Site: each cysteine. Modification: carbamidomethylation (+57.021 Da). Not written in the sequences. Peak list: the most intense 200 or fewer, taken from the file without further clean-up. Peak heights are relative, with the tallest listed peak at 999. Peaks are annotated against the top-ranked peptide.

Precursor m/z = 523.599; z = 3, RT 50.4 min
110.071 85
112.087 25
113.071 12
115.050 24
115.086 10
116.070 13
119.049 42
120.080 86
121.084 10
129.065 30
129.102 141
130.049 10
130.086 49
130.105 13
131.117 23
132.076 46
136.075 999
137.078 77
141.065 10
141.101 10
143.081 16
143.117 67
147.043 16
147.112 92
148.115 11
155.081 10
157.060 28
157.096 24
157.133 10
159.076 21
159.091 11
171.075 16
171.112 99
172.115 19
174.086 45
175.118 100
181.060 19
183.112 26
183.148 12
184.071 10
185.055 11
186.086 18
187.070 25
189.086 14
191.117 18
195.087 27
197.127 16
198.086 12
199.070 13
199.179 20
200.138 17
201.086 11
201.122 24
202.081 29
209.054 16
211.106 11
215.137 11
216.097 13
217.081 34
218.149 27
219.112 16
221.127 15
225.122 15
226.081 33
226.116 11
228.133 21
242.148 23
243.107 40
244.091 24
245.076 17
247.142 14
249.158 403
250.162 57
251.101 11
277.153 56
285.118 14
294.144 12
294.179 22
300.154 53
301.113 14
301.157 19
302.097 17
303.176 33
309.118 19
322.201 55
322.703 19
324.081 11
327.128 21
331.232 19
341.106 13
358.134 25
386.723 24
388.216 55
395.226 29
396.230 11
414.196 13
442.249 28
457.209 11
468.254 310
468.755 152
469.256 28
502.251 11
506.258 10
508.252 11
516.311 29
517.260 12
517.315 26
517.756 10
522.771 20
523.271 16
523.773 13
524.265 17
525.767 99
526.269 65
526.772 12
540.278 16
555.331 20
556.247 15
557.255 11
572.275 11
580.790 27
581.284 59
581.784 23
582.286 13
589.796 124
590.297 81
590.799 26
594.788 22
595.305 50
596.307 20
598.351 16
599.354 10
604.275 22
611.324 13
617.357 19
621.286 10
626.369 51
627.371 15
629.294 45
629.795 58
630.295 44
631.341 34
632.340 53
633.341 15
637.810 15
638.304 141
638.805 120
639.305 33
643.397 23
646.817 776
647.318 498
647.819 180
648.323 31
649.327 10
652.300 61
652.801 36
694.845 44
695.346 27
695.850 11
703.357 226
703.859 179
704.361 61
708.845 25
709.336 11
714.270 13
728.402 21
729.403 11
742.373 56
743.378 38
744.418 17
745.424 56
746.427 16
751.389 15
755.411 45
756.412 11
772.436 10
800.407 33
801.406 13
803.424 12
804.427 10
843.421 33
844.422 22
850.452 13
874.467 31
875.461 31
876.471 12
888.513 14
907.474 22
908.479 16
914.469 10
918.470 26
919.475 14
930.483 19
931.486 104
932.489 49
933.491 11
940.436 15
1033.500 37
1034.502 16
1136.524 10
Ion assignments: Imm-Y = 136.075, y10^2+ = 646.817, y10^2+ iso1 = 647.318, a2 = 249.158, y7^2+ = 468.254, y11^2+ = 703.357, y10^2+ iso2 = 647.819, y11^2+ iso1 = 703.859, y7^2+ iso1 = 468.755, y10-NH3^2+ = 638.304, y9^2+ = 589.796, y10-NH3^2+ iso1 = 638.805, y1 = 175.118, y8^2+ = 525.767, y9^2+ iso1 = 590.297, Imm-Y iso1 = 137.078, y8^2+ iso1 = 526.269, y11^2+ iso2 = 704.361, y9-NH3^2+ = 581.284, a2 iso1 = 250.162, b2 = 277.153, y5^2+ = 322.201, y5-NH3 = 626.369, y6-NH3 = 755.411, y11-NH3^2+ = 694.845, internal NQ = 243.107, y8-NH3 = 1033.500, y2 = 303.176, y10-NH3^2+ iso2 = 639.305, y10^2+ iso3 = 648.323, y3-NH3 = 442.249, y7^2+ iso2 = 469.256, y9-H2O^2+ = 580.790, y11-NH3^2+ iso1 = 695.346, y9^2+ iso2 = 590.799, y7-NH3 = 918.470, Imm-R-NH3 = 112.087, internal NQD = 358.134, y6^2+ = 386.723, internal QD = 244.091, y5 = 643.397, y9-NH3^2+ iso1 = 581.784, internal LN = 228.133, y4-NH3 = 555.331, y5^2+ iso1 = 322.703, internal LN-CO = 200.138, y8-NH3 iso1 = 1034.502, y5-NH3 iso1 = 627.371, y10-H2O^2+ = 637.810, y7-NH3 iso1 = 919.475, y9-NH3^2+ iso2 = 582.286, internal QD-CO = 216.097, y8^2+ iso2 = 526.772, internal EA = 201.086, y11-NH3^2+ iso2 = 695.850, y6-NH3 iso1 = 756.412, y6 = 772.436
Peptide: YLNQDYEALRQR (prob. 0.99)
Mods: none
Monoisotopic mass: 1567.7743 Da
Bonds covered: 9 of 11
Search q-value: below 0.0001
Neutral mass: 1567.775 Da
Order not fixed by the main ion series: A8-R10

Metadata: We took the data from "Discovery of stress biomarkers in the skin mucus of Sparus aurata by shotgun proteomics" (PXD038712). Taxon: Sparus aurata. Recorded for this sample: material: skin mucus; treatment: hypoxia. Digested with trypsin. Acquisition was done on Q Exactive.